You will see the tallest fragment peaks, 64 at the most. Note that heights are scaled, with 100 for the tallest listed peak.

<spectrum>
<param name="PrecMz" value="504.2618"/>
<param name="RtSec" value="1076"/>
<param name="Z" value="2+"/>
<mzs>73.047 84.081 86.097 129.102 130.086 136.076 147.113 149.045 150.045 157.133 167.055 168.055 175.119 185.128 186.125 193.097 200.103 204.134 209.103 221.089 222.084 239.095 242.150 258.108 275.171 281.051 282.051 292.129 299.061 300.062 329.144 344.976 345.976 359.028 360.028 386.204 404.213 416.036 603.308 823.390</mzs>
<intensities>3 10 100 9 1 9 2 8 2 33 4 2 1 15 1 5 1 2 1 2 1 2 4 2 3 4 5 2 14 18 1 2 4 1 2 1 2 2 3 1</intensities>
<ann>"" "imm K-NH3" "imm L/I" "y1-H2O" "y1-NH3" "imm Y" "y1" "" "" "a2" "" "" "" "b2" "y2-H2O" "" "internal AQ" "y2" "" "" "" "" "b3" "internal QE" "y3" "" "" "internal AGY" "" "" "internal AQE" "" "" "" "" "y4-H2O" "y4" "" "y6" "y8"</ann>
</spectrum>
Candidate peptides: {"IAGYAQEAGK": "99%"}
Monoisotopic mass: 1006.5084 Da | Cleavages seen: 7 of 9 | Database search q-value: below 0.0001 | Protein match: GTPase Der (engA, A0A0B6AFF4) | Location: 278-287 | Organism: Priestia megaterium | Precursor neutral mass: 1006.509 Da

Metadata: The sample was taken from Priestia megaterium NBRC 15308 = ATCC 14581. Sample conditions: strain: NBRC 15308 (ATCC 14581). Proteins were proteolysed with trypsin. Acquired on Q Exactive.